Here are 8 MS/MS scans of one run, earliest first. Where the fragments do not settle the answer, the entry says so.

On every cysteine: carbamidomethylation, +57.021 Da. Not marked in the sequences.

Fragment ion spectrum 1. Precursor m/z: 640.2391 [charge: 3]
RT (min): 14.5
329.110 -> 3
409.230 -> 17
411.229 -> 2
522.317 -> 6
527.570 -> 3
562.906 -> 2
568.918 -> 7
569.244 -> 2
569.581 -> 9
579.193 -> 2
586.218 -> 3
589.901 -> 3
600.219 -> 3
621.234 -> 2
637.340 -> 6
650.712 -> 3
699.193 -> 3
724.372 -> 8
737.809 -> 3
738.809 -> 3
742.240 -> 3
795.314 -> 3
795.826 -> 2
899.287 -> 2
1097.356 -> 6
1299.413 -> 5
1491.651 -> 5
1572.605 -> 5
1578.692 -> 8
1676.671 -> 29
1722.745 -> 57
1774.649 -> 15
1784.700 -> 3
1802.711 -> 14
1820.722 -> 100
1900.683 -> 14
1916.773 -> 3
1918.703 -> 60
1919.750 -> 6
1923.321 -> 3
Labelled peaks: y3 = 409.230, y4 = 522.317, y5 = 637.340, y6 = 724.372, y13 = 1572.605, y15 = 1774.649, b9 = 899.287, b13++ = 699.193, y13-H3PO4++ = 737.809, y14-H3PO4++ = 795.314, y15-H3PO4 = 1676.671, b4-H2O = 329.110, b11-H3PO4 = 1097.356, b13-H3PO4 = 1299.413, precursor = 1918.703
Interpretation: GSSDGRGS[Phospho]DS[Phospho]ESDLPHR - 0.90
Theoretical neutral mass: 1917.6891 Da; Mass error: +3.3 ppm; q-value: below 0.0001; Protein match: LIM and calponin homology domains-containing protein 1 (LIMCH1, Q9UPQ0); Taxon: Homo sapiens

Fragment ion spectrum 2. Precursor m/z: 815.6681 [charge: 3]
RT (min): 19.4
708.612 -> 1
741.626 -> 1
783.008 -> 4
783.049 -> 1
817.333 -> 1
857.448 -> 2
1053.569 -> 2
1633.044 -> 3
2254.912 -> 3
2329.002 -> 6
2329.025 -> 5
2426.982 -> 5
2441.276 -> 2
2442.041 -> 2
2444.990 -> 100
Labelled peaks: y8 = 857.448, y10 = 1053.569, precursor-H3PO4+++ = 783.008, precursor = 2444.990
Interpretation: HTSCS[Phospho]SAGNDS[Phospho]KPVQEAPSVAR - 0.10; HTS[Phospho]CSSAGNDS[Phospho]KPVQEAPSVAR - 0.10; HTSCSS[Phospho]AGNDS[Phospho]KPVQEAPSVAR - 0.05; HT[Phospho]SCSSAGNDS[Phospho]KPVQEAPSVAR - 0.05
Localization is not certain.

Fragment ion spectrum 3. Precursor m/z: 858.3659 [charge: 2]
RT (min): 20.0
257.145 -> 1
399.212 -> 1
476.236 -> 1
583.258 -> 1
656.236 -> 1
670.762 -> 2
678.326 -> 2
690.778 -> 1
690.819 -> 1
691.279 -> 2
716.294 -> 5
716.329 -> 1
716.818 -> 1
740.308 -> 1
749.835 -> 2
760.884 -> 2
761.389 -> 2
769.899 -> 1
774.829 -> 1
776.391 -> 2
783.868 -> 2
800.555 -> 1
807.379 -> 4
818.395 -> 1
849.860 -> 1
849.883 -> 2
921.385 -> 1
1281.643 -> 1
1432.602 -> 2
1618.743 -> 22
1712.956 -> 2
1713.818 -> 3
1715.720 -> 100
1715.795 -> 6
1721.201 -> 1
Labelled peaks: y8 = 776.391, y13++ = 716.294, b5 = 583.258, precursor-NH3++ = 849.860, precursor = 1715.720
Interpretation: FHPNSNY[Phospho]VATGSADR - 0.55

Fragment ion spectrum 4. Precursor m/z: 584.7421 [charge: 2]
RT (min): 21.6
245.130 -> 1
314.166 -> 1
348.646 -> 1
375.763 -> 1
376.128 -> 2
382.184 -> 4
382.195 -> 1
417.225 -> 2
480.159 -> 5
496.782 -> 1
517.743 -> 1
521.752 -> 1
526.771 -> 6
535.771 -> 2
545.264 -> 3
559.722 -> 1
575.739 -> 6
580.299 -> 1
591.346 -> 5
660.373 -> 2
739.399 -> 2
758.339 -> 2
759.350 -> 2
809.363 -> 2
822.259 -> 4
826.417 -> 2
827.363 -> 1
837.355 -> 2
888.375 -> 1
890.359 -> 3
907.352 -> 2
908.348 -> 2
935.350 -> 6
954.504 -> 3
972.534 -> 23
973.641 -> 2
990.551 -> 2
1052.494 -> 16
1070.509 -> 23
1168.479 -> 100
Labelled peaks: y5 = 591.346, y6 = 758.339, b6 = 822.259, b7 = 935.350, y6-H3PO4 = 660.373, y7-H3PO4 = 827.363, y7-H2O = 907.352, b4-H3PO4 = 480.159, b7-H3PO4 = 837.355, precursor-H2O++ = 575.739, precursor = 1168.479
Interpretation: RSS[Phospho]S[Phospho]PFLSK - 0.65; RS[Phospho]SS[Phospho]PFLSK - 0.20
Localization is not certain.
Protein match: Cyclin-dependent kinase 12 (CDK12, Q9NYV4); Taxon: Homo sapiens

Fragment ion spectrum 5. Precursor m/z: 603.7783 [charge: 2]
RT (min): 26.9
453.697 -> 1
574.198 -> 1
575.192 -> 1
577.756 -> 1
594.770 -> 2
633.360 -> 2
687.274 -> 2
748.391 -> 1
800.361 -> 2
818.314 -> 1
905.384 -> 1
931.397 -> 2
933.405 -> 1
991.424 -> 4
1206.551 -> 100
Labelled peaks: y5 = 633.360, y6 = 748.391, y7 = 991.424, b4 = 574.198, b5 = 687.274, b6 = 800.361, b7 = 931.397, precursor-H2O++ = 594.770, precursor = 1206.551
Interpretation: SKY[Phospho]DILMEK - 0.90
Theoretical neutral mass: 1205.5403 Da; Mass error: +1.4 ppm; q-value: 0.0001; Protein match: General transcription factor 3C polypeptide 1 (GTF3C1, Q12789); Taxon: Homo sapiens

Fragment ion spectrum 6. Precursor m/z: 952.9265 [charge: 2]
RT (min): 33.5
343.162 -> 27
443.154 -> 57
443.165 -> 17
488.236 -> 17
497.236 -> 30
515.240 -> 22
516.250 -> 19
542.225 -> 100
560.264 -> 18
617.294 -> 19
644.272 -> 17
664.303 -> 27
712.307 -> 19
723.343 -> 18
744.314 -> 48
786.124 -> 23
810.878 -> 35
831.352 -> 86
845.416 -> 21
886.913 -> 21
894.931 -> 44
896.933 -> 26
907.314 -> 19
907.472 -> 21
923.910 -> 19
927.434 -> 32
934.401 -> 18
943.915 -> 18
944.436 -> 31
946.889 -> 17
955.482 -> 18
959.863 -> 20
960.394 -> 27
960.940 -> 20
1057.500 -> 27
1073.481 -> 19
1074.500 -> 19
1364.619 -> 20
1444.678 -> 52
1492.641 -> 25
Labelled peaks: y4 = 443.154, y5 = 542.225, y7 = 744.314, y8 = 831.352, y9 = 960.394, y10 = 1073.481, b3 = 343.162, b5 = 515.240, b10 = 1074.500, b5-H2O = 497.236, b9-H2O = 927.434, b14-H2O = 1444.678, precursor-H2O++ = 943.915
Interpretation: ENVATTDTLESTTVGTS[Phospho]V - 0.55; ENVATTDTLESTTVGT[Phospho]SV - 0.30
Localization is not certain.
Protein match: Lysine--tRNA ligase (KARS1, Q15046); Taxon: Homo sapiens

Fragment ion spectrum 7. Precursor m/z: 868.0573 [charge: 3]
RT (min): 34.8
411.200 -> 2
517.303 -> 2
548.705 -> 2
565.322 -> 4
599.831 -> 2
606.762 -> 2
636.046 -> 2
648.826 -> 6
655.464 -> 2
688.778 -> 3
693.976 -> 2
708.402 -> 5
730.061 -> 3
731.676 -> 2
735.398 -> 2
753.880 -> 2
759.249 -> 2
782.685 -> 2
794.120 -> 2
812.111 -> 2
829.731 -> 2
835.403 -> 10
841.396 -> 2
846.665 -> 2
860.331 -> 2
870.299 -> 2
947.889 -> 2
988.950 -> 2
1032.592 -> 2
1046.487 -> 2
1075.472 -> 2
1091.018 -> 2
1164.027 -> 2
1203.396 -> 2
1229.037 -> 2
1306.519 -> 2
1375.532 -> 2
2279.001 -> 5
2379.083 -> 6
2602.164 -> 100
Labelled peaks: y6 = 708.402, y9 = 1032.592, y10++ = 565.322, y11++ = 648.826, y13++ = 753.880, y19 = 2279.001, b4 = 411.200, b9++ = 548.705, b11 = 1306.519, b16++ = 947.889, b20++ = 1164.027, y11-H3PO4++ = 599.831, y19-H3PO4++ = 1091.018, b12-H3PO4 = 1375.532, b19-H3PO4++ = 1046.487, precursor-H3PO4+++ = 835.403, precursor = 2602.164
Interpretation: SHVSSEPY[Phospho]EPIS[Phospho]PPQVPVVHEK - 0.80; SHVSS[Phospho]EPYEPIS[Phospho]PPQVPVVHEK - 0.10
Localization is not certain.
Protein match: Nuclear receptor corepressor 1 (NCOR1, O75376); Taxon: Homo sapiens

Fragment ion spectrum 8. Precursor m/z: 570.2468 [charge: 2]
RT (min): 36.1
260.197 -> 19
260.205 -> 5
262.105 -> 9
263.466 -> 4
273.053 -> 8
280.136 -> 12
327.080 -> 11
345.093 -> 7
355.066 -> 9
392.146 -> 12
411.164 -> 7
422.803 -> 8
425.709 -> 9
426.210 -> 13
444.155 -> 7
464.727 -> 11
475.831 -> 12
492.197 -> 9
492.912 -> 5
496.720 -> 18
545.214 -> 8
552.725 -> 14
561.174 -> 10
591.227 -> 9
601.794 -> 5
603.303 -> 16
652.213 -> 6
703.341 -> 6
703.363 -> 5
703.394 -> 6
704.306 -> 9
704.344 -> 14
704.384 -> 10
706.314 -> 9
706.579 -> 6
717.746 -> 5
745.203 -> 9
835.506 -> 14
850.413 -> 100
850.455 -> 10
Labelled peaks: y2 = 260.197, y5 = 703.341, y6 = 850.413, y6++ = 425.709, y7-H2O++ = 496.720, internal TY[Phospho]V = 444.155
Interpretation: ECFTY[Phospho]VLK - 0.80; ECFT[Phospho]YVLK - 0.10
Localization is not certain.
Protein match: Xaa-Pro aminopeptidase 1 (XPNPEP1, Q9NQW7); Taxon: Homo sapiens

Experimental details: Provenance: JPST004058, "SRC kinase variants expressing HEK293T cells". Derived from Homo sapiens. Experimental condition: strain: HEK293T; material: cell lysate; extract: TiO2 phosphopeptide enrichment. Enzyme: trypsin.